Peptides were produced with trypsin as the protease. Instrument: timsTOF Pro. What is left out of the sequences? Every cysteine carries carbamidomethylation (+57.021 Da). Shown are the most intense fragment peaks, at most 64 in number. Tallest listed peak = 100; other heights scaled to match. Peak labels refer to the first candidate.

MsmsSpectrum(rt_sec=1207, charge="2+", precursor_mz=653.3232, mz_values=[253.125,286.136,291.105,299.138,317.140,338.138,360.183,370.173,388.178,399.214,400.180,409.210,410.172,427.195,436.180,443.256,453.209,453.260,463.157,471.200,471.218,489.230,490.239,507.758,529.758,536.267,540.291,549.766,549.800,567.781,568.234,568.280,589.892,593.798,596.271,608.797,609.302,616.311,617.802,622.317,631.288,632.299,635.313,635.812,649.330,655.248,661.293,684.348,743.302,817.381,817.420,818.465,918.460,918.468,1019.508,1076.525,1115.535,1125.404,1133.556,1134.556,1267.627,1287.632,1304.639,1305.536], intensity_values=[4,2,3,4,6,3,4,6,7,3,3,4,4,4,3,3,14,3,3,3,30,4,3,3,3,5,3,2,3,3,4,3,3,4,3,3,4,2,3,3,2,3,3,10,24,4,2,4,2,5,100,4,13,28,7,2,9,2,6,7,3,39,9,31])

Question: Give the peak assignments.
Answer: y3 at 453.209; y5 at 649.330; y7 at 817.420; y7(2+) at 409.210; y8 at 918.468; y9 at 1019.508; y10 at 1076.525; y11 at 1133.556; y12(2+) at 617.802; b5 at 388.178; b6 at 489.230; y3-NH3 at 436.180; y5-NH3 at 632.299; y10-H2O(2+) at 529.758; y11-H2O at 1115.535; y12-H2O(2+) at 608.797; y12-NH3(2+) at 609.302; b5-H2O at 370.173; b6-H2O at 471.218; b7-H2O at 568.280; y11+i at 1134.556

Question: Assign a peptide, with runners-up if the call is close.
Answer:
  ATGGTTPAPVYDR (99%)